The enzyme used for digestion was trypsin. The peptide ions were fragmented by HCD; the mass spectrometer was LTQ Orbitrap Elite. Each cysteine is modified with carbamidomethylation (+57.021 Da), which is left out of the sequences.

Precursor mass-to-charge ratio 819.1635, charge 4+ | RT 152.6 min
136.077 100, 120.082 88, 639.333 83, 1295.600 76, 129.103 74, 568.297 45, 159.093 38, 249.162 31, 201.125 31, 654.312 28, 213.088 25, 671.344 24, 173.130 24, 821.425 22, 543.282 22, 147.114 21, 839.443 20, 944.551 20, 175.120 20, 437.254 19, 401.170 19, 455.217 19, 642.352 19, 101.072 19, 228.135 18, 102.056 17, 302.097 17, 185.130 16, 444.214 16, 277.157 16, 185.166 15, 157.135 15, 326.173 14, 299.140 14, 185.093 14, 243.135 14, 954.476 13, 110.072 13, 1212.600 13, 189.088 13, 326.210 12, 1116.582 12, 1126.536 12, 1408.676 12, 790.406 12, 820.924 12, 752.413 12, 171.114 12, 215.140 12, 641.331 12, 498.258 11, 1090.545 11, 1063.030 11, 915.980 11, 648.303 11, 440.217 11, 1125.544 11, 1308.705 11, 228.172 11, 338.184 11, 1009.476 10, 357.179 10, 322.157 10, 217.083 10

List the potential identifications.
VTDNLQPDLELVDDAVKIPDEDSIAMVYR
Confidence in the match: 0.99
Other possibilities: none found

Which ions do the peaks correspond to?
- imm Q, 101.072
- imm E, 102.056
- imm Y, 136.077
- int(IA-CO), 157.135
- int(AV), 171.114
- a2, 173.130
- y1, 175.120
- int(PD-CO), 185.093
- int(IA), 185.130
- int(TD-CO), 189.088
- b2, 201.125
- int(PD), 213.088
- int(LE-CO), 215.140
- int(TD), 217.083
- int(NL), 228.135
- int(VK), 228.172
- int(LE), 243.135
- int(DDA), 302.097
- int(PDL), 326.173
- y2, 338.184
- int(VDDA), 401.170
- y3, 437.254
- int(TDNL), 444.214
- int(PDLE), 455.217
- b5, 543.282
- y4, 568.297
- y5, 639.333
- y11++, 648.303
- b6-NH3, 654.312
- b6, 671.344
- y6, 752.413
- y7-H2O, 821.425
- y7, 839.443
- y8, 954.476
- b10, 1125.544
- y11, 1295.600
- y12, 1408.676

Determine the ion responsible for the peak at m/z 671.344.
The ion at m/z 671.344 is b6, corresponding to the first 6 residues (VTDNLQ), charge 1+.